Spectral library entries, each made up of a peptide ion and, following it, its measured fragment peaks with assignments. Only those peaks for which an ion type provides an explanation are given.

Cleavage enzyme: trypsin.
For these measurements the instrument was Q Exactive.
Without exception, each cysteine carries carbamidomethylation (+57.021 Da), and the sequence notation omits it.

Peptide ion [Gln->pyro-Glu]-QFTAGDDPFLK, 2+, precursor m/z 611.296
101.071 12 immonium Q
120.081 63 immonium F
129.066 4 int(AG)
129.103 33 y1-H2O
130.087 22 y1-NH3
145.098 25 int(TA-CO)
147.113 32 y1
173.093 12 int(TA)
213.088 4 int(DP)
217.134 26 int(PF-CO)
231.113 27 a2
245.130 48 int(PF)
259.109 41 b2
260.198 38 y2
332.159 5 a3
342.145 59 b3-H2O
358.213 15 int(PFL)
359.122 5 int(AGDD)
360.155 49 b3
385.136 13 int(GDDP)
407.267 17 y3
413.182 5 b4-H2O
504.319 100 y4
603.240 12 b6
619.350 9 y5
791.403 28 y7
862.423 13 y8
Certainty: confident

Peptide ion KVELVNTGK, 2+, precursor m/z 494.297
101.107 5 a1
129.103 100 y1-H2O
130.087 6 y1-NH3
147.113 9 y1
186.123 5 y2-H2O
187.108 1 y2-NH3
198.087 2 int(NT-H2O)
200.177 3 a2
201.124 3 int(VE-CO)
204.135 14 y2
210.160 3 b2-H2O
211.145 3 b2-NH3
215.139 3 int(EL-CO)
216.099 6 int(NT)
228.171 3 b2
229.119 8 int(VE)
243.134 5 int(EL)
287.171 2 y3-H2O
297.155 2 int(VNT-H2O)
305.183 16 y3
315.168 2 int(VNT)
324.191 1 int(VEL-H2O)
327.205 1 int(LVN)
339.204 2 b3-H2O
340.186 1 b3-NH3
342.203 11 int(VEL)
357.215 1 b3
401.214 4 y4-H2O
402.199 8 y4-NH3
419.226 24 y4
501.264 1 y5-NH3
518.295 14 y5
569.367 4 b5
631.380 11 y6
742.408 7 y7-H2O
760.423 26 y7
859.485 14 y8
987.581 6 p
Certainty: confident

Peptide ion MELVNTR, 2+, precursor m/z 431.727
102.055 6 immonium E
104.053 62 immonium M
112.087 2 immonium R-NH3
158.093 8 y1-NH3
175.119 26 y1
185.165 9 int(LV-CO)
188.102 3 int(NT-CO)
198.087 2 int(NT-H2O)
213.160 4 int(LV)
214.119 4 int(VN)
215.139 10 int(EL-CO)
216.098 6 int(NT)
225.123 2 int(EL-H2O)
233.096 52 a2
243.134 6 int(EL)
259.141 8 y2-NH3
261.090 32 b2
276.166 6 y2
373.182 15 y3-NH3
390.211 24 y3
455.229 2 b4-H2O
489.278 41 y4
585.338 2 y5-NH3
602.363 100 y5
713.391 8 y6-H2O
714.381 3 y6-NH3
731.405 57 y6
Certainty: confident

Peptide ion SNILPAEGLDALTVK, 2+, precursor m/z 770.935
102.056 4 immonium E
129.103 100 y1-H2O
130.087 8 y1-NH3
147.113 15 y1
185.057 1 b2-NH3
202.083 36 b2
246.181 7 y2
258.110 2 int(AEG)
287.174 2 a3
298.142 3 b3-NH3
300.155 5 int(EGL)
315.167 11 b3
531.352 2 y5
646.378 1 y6
1113.623 8 y11
Certainty: confident

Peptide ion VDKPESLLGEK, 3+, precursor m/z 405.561
101.108 1 immonium K
102.056 8 immonium E
129.103 100 y1-H2O
130.087 19 y1-NH3
147.113 24 y1
187.108 3 a2
258.146 7 y2-H2O
276.156 4 y2
296.125 8 int(PES-H2O)
314.135 15 int(PES)
315.169 2 y3-H2O
333.178 27 y3
427.219 8 int(PESL)
442.229 2 int(KPES)
446.263 23 y4
540.303 2 int(PESLL)
559.347 3 y5
646.379 13 y6
656.328 2 b6
757.404 2 y7-H2O
775.418 11 y7
854.463 3 y8-H2O
872.476 57 y8
Certainty: confident

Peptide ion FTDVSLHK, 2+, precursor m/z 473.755
110.072 31 immonium H
120.081 100 immonium F
129.103 18 y1-H2O
130.087 10 y1-NH3
147.113 12 y1
173.129 1 int(SL-CO)
187.108 3 int(VS)
201.124 2 int(SL)
215.103 2 int(DV)
217.082 1 int(TD)
221.129 14 a2
223.157 1 int(LH-CO)
231.115 2 b2-H2O
249.124 2 b2
251.151 2 int(LH)
266.162 11 y2-H2O
284.125 2 int(DVS-H2O)
284.172 16 y2
302.135 2 int(DVS)
338.184 3 int(SLH)
346.141 1 b3-H2O
397.258 1 y3
484.289 6 y4
583.357 6 y5
698.383 11 y6
799.428 6 y7
Certainty: confident